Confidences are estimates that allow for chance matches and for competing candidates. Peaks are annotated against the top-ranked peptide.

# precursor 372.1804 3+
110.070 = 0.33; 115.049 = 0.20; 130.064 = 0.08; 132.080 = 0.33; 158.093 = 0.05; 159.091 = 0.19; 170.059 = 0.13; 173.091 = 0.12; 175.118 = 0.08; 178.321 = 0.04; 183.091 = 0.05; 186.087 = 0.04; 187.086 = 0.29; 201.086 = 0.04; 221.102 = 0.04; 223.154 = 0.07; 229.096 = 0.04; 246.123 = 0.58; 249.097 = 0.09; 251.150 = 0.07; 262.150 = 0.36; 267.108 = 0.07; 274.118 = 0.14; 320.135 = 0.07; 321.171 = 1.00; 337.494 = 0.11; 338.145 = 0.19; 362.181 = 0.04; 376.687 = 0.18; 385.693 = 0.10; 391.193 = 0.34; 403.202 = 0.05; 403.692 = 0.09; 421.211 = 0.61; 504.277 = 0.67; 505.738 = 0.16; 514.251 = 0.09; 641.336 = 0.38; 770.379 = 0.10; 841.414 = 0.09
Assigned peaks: 110.070: immonium H, 158.093: y1-NH3, 159.091: immonium W, 173.091: int(AE-CO), 175.118: y1, 201.086: int(AE), 223.154: int(HL-CO), 246.123: a2, 249.097: int(EH-H2O), 251.150: int(HL), 262.150: y2, 267.108: int(EH), 274.118: b2, 320.135: int(AEH-H2O), 321.171: y5²⁺, 338.145: int(AEH), 376.687: y6-H2O²⁺, 385.693: y6²⁺, 391.193: y3, 421.211: y7²⁺, 504.277: y4, 505.738: y8-NH3²⁺, 514.251: y8²⁺, 641.336: y5, 770.379: y6, 841.414: y7
What it could be:
#1 SWAEHLESR (very strong)
PTMs: none | Formula: C48H71N15O16 | Theoretical neutral mass: 1113.5203 Da | Explained intensity: 80% | Bond coverage: 8 of 8 | Neutral mass: 1113.519 Da | Residues the ladder does not order: none

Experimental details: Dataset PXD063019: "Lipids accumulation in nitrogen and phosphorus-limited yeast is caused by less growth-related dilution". The study covers Yarrowia lipolytica and Rhodotorula toruloides. Sample conditions: strain: IFO0880; material: cells; method: label-free data-dependent acquisition, Orbitrap Fusion Lumos. Protease for the digest: trypsin. Fragmentation was carried out by HCD.